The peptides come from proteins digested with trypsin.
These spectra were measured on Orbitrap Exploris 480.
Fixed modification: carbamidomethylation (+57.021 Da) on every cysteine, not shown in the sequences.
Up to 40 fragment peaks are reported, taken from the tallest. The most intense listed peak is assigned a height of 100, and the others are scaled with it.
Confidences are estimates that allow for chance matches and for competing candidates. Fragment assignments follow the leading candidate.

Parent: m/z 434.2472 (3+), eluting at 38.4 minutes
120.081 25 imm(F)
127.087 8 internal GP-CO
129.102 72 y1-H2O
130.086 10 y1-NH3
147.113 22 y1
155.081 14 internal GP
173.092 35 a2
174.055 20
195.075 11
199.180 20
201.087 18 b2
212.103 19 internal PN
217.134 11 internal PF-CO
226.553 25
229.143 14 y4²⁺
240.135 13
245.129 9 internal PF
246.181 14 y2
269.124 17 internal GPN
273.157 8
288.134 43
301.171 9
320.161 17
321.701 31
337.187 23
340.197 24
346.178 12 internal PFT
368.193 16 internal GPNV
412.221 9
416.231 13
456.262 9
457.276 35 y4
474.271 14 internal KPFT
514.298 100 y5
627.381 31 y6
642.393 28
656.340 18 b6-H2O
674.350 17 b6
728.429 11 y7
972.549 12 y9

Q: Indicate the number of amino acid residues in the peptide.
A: The peptide is 12 residues long.

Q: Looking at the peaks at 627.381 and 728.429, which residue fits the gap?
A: The gap equals 101.048 and corresponds to threonine (T), which has a residue mass of 101.048.

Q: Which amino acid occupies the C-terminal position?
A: Lysine (K).

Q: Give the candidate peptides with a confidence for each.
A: AEKPFTLGPNVK, 0.99